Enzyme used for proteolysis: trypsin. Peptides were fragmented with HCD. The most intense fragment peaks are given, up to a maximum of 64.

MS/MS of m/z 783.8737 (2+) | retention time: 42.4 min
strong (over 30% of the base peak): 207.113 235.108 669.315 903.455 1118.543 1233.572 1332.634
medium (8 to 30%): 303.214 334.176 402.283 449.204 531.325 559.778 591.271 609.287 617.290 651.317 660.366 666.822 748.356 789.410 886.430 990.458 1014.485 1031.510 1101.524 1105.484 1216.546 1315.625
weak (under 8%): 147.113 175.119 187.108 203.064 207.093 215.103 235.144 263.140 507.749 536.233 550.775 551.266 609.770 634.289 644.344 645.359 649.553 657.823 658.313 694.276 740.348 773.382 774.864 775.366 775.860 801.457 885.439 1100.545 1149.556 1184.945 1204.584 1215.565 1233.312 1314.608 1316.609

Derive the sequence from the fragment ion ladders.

At charge 2+, a precursor m/z of 783.8737 gives a neutral mass of 1565.733 Da.

y ladder from the C-terminus, baseline water + proton = 19.018:
y1 147.113: +128.095 = K
y2 303.214: +156.101 = R
y3 402.283: +99.069 = V
y4 531.325: +129.042 = E
y5 660.366: +129.041 = E
y6 789.410: +129.044 = E
y7 903.455: +114.045 = N
y8 1031.510: +128.055 = Q
y9 1118.543: +87.033 = S
y10 1233.572: +115.029 = D
y11 1332.634: +99.062 = V
End of the y ladder to MH+: 234.11 = maybe A + Y, or F + S, or H + P; order not shown

b-ion series, N-terminus onward, starting at 1.007 (a proton):
b2 235.108: +234.101 = maybe A + Y, or F + S, or H + P; order not shown
b3 334.176: +99.068 = V
b4 449.204: +115.028 = D
b5 536.233: +87.029 = S

Sequence with mass gaps: (234.101 Da)VDSQNEEEVRK.

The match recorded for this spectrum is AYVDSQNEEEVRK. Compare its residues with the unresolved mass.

Gap 234.101 -> AY (234.100)
The whole peptide comes to 1565.732 Da, against 1565.733 measured.

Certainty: 99%
Fragment matches: 147.11 = y1, 303.21 = y2, 402.28 = y3, 531.33 = y4, 660.37 = y5, 789.41 = y6, 903.46 = y7, 1031.51 = y8, 1118.54 = y9, 559.78 = y9(2+), 1233.57 = y10, 617.29 = y10(2+), 1332.63 = y11, 666.82 = y11(2+), 748.36 = y12(2+), 235.11 = b2, 334.18 = b3, 449.20 = b4, 536.23 = b5, 885.44 = y7-18, 886.43 = y7-17, 1014.49 = y8-17, 507.75 = y8-17(2+), 1101.52 = y9-17, 550.78 = y9-18(2+), 551.27 = y9-17(2+), 1215.57 = y10-18, 1216.55 = y10-17, 657.82 = y11-18(2+), 658.31 = y11-17(2+), 207.11 = a2, 774.86 = p-18(2+), 775.37 = p-17(2+), 187.11 = int. VD-28, 203.06 = int. DS, 215.10 = int. VD, 235.14 = int. YV-28, 263.14 = int. YV